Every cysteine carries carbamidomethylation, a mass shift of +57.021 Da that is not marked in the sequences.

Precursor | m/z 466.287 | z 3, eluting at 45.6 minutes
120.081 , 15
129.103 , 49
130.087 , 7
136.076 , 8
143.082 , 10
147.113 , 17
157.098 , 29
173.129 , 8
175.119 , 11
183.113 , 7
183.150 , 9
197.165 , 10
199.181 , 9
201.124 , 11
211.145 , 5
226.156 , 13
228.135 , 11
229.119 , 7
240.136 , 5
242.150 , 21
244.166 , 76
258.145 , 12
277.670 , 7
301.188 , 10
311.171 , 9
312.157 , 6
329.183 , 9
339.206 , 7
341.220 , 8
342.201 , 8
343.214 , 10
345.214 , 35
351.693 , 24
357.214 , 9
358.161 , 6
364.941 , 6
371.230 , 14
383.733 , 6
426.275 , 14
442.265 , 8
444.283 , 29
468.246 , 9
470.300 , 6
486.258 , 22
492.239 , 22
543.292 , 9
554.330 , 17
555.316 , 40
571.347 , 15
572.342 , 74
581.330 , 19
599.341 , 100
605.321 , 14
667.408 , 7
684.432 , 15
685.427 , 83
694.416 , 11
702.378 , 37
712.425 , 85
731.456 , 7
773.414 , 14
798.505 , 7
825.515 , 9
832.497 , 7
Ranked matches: {"KEVELIIQVTPK": 0.99}
Mods: none | Chemical formula: C64H113N15O19 | Theoretical neutral mass: 1395.8337 Da | Intensity explained: 76% | Cleavages seen: 10 of 11 | From protein: Vascular cell adhesion protein 1 (VCAM1, P19320) | Location: 590-601 | Protein's organism: Homo sapiens
Peak identities: 129.103 y1-H2O+, 130.087 y1-NH3+, 147.113 y1+, 173.129 internal VT-CO, 183.113 internal VT-H2O, 201.124 internal VT, 226.156 y2-H2O+, 228.135 internal QV, 229.119 internal EV, 240.136 b2-H2O+, 242.150 internal IQ, 244.166 y2+, 258.145 b2+, 277.670 y5-H2O++, 311.171 internal QVT-H2O, 329.183 internal QVT, 339.206 b3-H2O+, 341.220 internal IQV, 342.201 internal VEL, 343.214 y6++, 345.214 y3+, 357.214 b3+, 358.161 internal EVE, 426.275 y4-H2O+, 442.265 internal IQVT, 444.283 y4+, 468.246 b4-H2O+, 486.258 b4+, 554.330 y5-H2O+, 555.316 y5-NH3+, 571.347 a5+, 572.342 y5+, 581.330 b5-H2O+, 599.341 b5+, 684.432 a6+, 685.427 y6+, 694.416 b6-H2O+, 712.425 b6+, 798.505 y7+, 825.515 b7+

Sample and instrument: Sample species: Homo sapiens. Proteolysis was carried out with trypsin. The data were collected using HCD fragmentation.